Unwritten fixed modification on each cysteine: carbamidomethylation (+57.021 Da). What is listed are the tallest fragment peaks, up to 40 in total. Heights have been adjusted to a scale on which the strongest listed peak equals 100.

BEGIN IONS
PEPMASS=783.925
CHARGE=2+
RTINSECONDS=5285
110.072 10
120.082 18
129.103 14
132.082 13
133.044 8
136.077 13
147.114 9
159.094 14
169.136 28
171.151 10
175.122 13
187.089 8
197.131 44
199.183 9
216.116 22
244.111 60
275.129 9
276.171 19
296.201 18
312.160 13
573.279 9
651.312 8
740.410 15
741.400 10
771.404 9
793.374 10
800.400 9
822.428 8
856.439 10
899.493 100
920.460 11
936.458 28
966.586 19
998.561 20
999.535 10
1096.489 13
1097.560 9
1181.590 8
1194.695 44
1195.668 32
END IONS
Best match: GWEPVVPLEEGLNK
Assignment confidence: good, 85%
Matched intensity: 41%; Bond coverage: 5 of 13; Protein's organism: Homo sapiens; Neutral mass: 1565.835 Da; Cleavage: one end was not made by the enzyme; Residues the ladder does not order: G1-W2, P4-V5, P7-N13
Matched peaks: y(1) = 147.114 | y(8) = 899.493 | y(9) = 998.561 | y(11) = 1194.695 | b(2) = 244.111 | y(1)-H2O = 129.103 | a(2) = 216.116 | internal-PVV = 296.201 | Imm-W = 159.094

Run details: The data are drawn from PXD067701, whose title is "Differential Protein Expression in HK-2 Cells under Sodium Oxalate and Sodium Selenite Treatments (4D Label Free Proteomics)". Organism(s): Homo sapiens. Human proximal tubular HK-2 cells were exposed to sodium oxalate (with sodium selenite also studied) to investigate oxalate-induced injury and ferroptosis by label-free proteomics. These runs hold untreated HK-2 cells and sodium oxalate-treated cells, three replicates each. Sample details: strain: HK-2; material: cells; treatment: sodium oxalate. The proteins underwent trypsin digestion. The peptide ions were fragmented by HCD; the mass spectrometer was Q Exactive.